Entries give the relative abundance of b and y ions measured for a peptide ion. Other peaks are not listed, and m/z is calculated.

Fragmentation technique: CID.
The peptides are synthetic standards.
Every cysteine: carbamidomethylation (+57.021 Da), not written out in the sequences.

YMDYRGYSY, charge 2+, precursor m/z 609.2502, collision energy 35
• mz:182.0812, intensity:6, assignment:y1+
• mz:269.1132, intensity:23, assignment:y2+
• mz:295.1111, intensity:16, assignment:b2+
• mz:323.1532, intensity:1, assignment:y5++
• mz:365.1549, intensity:1, assignment:b5++
• mz:404.6848, intensity:1, assignment:y6++
• mz:410.1380, intensity:11, assignment:b3+
• mz:432.1765, intensity:1, assignment:y3+
• mz:462.1983, intensity:1, assignment:y7++
• mz:475.1973, intensity:1, assignment:b7++
• mz:489.1980, intensity:1, assignment:y4+
• mz:518.7133, intensity:13, assignment:b8++
• mz:527.7186, intensity:6, assignment:y8++
• mz:573.2014, intensity:2, assignment:b4+
• mz:645.2991, intensity:7, assignment:y5+
• mz:729.3025, intensity:8, assignment:b5+
• mz:786.3239, intensity:3, assignment:b6+
• mz:808.3624, intensity:16, assignment:y6+
• mz:923.3893, intensity:100, assignment:y7+
• mz:949.3873, intensity:43, assignment:b7+
• mz:1036.4193, intensity:23, assignment:b8+
• mz:1054.4298, intensity:8, assignment:y8+

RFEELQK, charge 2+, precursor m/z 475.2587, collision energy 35
• mz:147.1128, intensity:13, assignment:y1+
• mz:259.1526, intensity:2, assignment:y4++
• mz:275.1714, intensity:6, assignment:y2+
• mz:281.6346, intensity:1, assignment:b4++
• mz:304.1768, intensity:3, assignment:b2+
• mz:338.1767, intensity:4, assignment:b5++
• mz:388.2554, intensity:30, assignment:y3+
• mz:397.2082, intensity:1, assignment:y6++
• mz:402.2060, intensity:1, assignment:b6++
• mz:433.2194, intensity:16, assignment:b3+
• mz:517.2980, intensity:11, assignment:y4+
• mz:562.2620, intensity:78, assignment:b4+
• mz:646.3406, intensity:1, assignment:y5+
• mz:675.3461, intensity:78, assignment:b5+
• mz:793.4091, intensity:6, assignment:y6+
• mz:803.4046, intensity:100, assignment:b6+

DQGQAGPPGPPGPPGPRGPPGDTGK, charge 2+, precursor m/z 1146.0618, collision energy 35
• mz:420.2089, intensity:1, assignment:y4+
• mz:429.1729, intensity:1, assignment:b4+
• mz:477.2303, intensity:2, assignment:y5+
• mz:500.2100, intensity:2, assignment:b5+
• mz:557.2314, intensity:3, assignment:b6+
• mz:574.2831, intensity:3, assignment:y6+
• mz:616.8228, intensity:1, assignment:y13++
• mz:645.3335, intensity:2, assignment:y14++
• mz:654.2842, intensity:2, assignment:b7+
• mz:671.3359, intensity:10, assignment:y7+
• mz:693.8599, intensity:2, assignment:y15++
• mz:728.3574, intensity:8, assignment:y8+
• mz:742.3862, intensity:8, assignment:y16++
• mz:751.3369, intensity:1, assignment:b8+
• mz:770.8970, intensity:14, assignment:y17++
• mz:782.3868, intensity:1, assignment:b17++
• mz:808.3584, intensity:6, assignment:b9+
• mz:810.8975, intensity:2, assignment:b18++
• mz:819.4233, intensity:10, assignment:y18++
• mz:859.4239, intensity:23, assignment:b19++
• mz:867.9497, intensity:100, assignment:y19++
• mz:884.4584, intensity:2, assignment:y9+
• mz:896.4604, intensity:75, assignment:y20++
• mz:905.4112, intensity:3, assignment:b10+
• mz:907.9503, intensity:1, assignment:b20++
• mz:931.9790, intensity:32, assignment:y21++
• mz:936.4610, intensity:5, assignment:b21++
• mz:981.5112, intensity:10, assignment:y10+
• mz:993.9745, intensity:23, assignment:b22++
• mz:996.0083, intensity:2, assignment:y22++
• mz:1002.4639, intensity:1, assignment:b11+
• mz:1024.5190, intensity:44, assignment:y23++
• mz:1038.5327, intensity:6, assignment:y11+
• mz:1044.4983, intensity:4, assignment:b23++
• mz:1059.4854, intensity:6, assignment:b12+
• mz:1073.0090, intensity:9, assignment:b24++
• mz:1088.5483, intensity:93, assignment:y24++
• mz:1135.5854, intensity:5, assignment:y12+
• mz:1156.5382, intensity:1, assignment:b13+
• mz:1232.6382, intensity:21, assignment:y13+
• mz:1253.5909, intensity:1, assignment:b14+
• mz:1289.6597, intensity:12, assignment:y14+
• mz:1310.6124, intensity:3, assignment:b15+
• mz:1386.7124, intensity:17, assignment:y15+
• mz:1407.6652, intensity:1, assignment:b16+
• mz:1483.7653, intensity:33, assignment:y16+
• mz:1540.7866, intensity:13, assignment:y17+
• mz:1563.7662, intensity:9, assignment:b17+
• mz:1620.7877, intensity:14, assignment:b18+
• mz:1637.8395, intensity:23, assignment:y18+
• mz:1717.8405, intensity:2, assignment:b19+
• mz:1734.8922, intensity:13, assignment:y19+
• mz:1791.9137, intensity:11, assignment:y20+
• mz:1814.8933, intensity:1, assignment:b20+
• mz:1862.9508, intensity:3, assignment:y21+
• mz:1871.9147, intensity:4, assignment:b21+
• mz:1986.9417, intensity:24, assignment:b22+
• mz:1991.0094, intensity:1, assignment:y22+

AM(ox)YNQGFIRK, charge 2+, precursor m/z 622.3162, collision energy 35
• mz:219.0798, intensity:14, assignment:b2+
• mz:303.2139, intensity:29, assignment:y2+
• mz:374.7269, intensity:2, assignment:y6++
• mz:382.1431, intensity:10, assignment:b3+
• mz:416.2980, intensity:22, assignment:y3+
• mz:431.7483, intensity:9, assignment:y7++
• mz:496.1860, intensity:12, assignment:b4+
• mz:513.2800, intensity:100, assignment:y8++
• mz:549.2635, intensity:18, assignment:b9++
• mz:563.3664, intensity:18, assignment:y4+
• mz:586.7977, intensity:38, assignment:y9++
• mz:681.2661, intensity:5, assignment:b6+
• mz:748.4464, intensity:42, assignment:y6+
• mz:828.3345, intensity:8, assignment:b7+
• mz:862.4894, intensity:58, assignment:y7+
• mz:941.4186, intensity:7, assignment:b8+
• mz:1025.5527, intensity:81, assignment:y8+
• mz:1097.5197, intensity:19, assignment:b9+
• mz:1172.5881, intensity:1, assignment:y9+

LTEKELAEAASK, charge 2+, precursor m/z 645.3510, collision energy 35
• mz:215.1390, intensity:4, assignment:b2+
• mz:234.1448, intensity:12, assignment:y2+
• mz:305.1819, intensity:9, assignment:y3+
• mz:344.1816, intensity:3, assignment:b3+
• mz:345.1951, intensity:1, assignment:y7++
• mz:376.2191, intensity:32, assignment:y4+
• mz:393.2238, intensity:1, assignment:b7++
• mz:457.7451, intensity:2, assignment:b8++
• mz:472.2766, intensity:8, assignment:b4+
• mz:473.7638, intensity:16, assignment:y9++
• mz:493.2637, intensity:3, assignment:b9++
• mz:505.2617, intensity:21, assignment:y5+
• mz:528.7822, intensity:1, assignment:b10++
• mz:538.2852, intensity:27, assignment:y10++
• mz:572.2982, intensity:3, assignment:b11++
• mz:576.2988, intensity:46, assignment:y6+
• mz:588.8090, intensity:59, assignment:y11++
• mz:601.3192, intensity:21, assignment:b5+
• mz:689.3828, intensity:59, assignment:y7+
• mz:714.4033, intensity:16, assignment:b6+
• mz:785.4404, intensity:12, assignment:b7+
• mz:818.4254, intensity:100, assignment:y8+
• mz:914.4829, intensity:21, assignment:b8+
• mz:946.5204, intensity:37, assignment:y9+
• mz:985.5201, intensity:9, assignment:b9+
• mz:1056.5571, intensity:20, assignment:b10+
• mz:1075.5630, intensity:24, assignment:y10+
• mz:1143.5892, intensity:11, assignment:b11+
• mz:1176.6107, intensity:2, assignment:y11+

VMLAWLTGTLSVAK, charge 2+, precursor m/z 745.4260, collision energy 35
• mz:218.1499, intensity:4, assignment:y2+
• mz:231.1162, intensity:7, assignment:b2+
• mz:317.2183, intensity:8, assignment:y3+
• mz:338.2054, intensity:1, assignment:y7++
• mz:344.2002, intensity:10, assignment:b3+
• mz:404.2504, intensity:38, assignment:y4+
• mz:415.2374, intensity:20, assignment:b4+
• mz:517.3344, intensity:12, assignment:y5+
• mz:538.3110, intensity:3, assignment:y10++
• mz:601.3167, intensity:40, assignment:b5+
• mz:618.3821, intensity:20, assignment:y6+
• mz:630.3715, intensity:14, assignment:y12++
• mz:675.4036, intensity:86, assignment:y7+
• mz:695.8918, intensity:4, assignment:y13++
• mz:714.4008, intensity:69, assignment:b6+
• mz:776.4512, intensity:100, assignment:y8+
• mz:815.4484, intensity:35, assignment:b7+
• mz:872.4698, intensity:13, assignment:b8+
• mz:889.5353, intensity:80, assignment:y9+
• mz:973.5176, intensity:9, assignment:b9+
• mz:1075.6146, intensity:70, assignment:y10+
• mz:1086.6016, intensity:15, assignment:b10+
• mz:1146.6517, intensity:28, assignment:y11+
• mz:1173.6337, intensity:9, assignment:b11+
• mz:1259.7358, intensity:20, assignment:y12+
• mz:1272.7020, intensity:4, assignment:b12+
• mz:1343.7391, intensity:6, assignment:b13+
• mz:1390.7762, intensity:1, assignment:y13+

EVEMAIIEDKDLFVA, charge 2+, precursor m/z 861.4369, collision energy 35
• mz:336.1918, intensity:2, assignment:y3+
• mz:358.1609, intensity:1, assignment:b3+
• mz:404.2160, intensity:1, assignment:y7++
• mz:449.2758, intensity:1, assignment:y4+
• mz:489.2014, intensity:1, assignment:b4+
• mz:525.2793, intensity:1, assignment:y9++
• mz:560.2385, intensity:3, assignment:b5+
• mz:564.3028, intensity:1, assignment:y5+
• mz:579.7892, intensity:1, assignment:b10++
• mz:581.8214, intensity:1, assignment:y10++
• mz:617.3399, intensity:1, assignment:y11++
• mz:637.3027, intensity:4, assignment:b11++
• mz:673.3225, intensity:12, assignment:b6+
• mz:682.8602, intensity:1, assignment:y12++
• mz:692.3978, intensity:1, assignment:y6+
• mz:693.8447, intensity:19, assignment:b12++
• mz:747.3815, intensity:1, assignment:y13++
• mz:767.3789, intensity:100, assignment:b13++
• mz:786.4066, intensity:10, assignment:b7+
• mz:807.4247, intensity:7, assignment:y7+
• mz:816.9131, intensity:87, assignment:b14++
• mz:915.4492, intensity:4, assignment:b8+
• mz:936.4673, intensity:4, assignment:y8+
• mz:1030.4762, intensity:1, assignment:b9+
• mz:1049.5514, intensity:5, assignment:y9+
• mz:1158.5710, intensity:1, assignment:b10+
• mz:1162.6354, intensity:2, assignment:y10+
• mz:1233.6725, intensity:1, assignment:y11+
• mz:1273.5980, intensity:5, assignment:b11+
• mz:1364.7130, intensity:1, assignment:y12+
• mz:1386.6821, intensity:17, assignment:b12+
• mz:1493.7556, intensity:1, assignment:y13+
• mz:1533.7505, intensity:15, assignment:b13+
• mz:1592.8240, intensity:1, assignment:y14+
• mz:1632.8190, intensity:1, assignment:b14+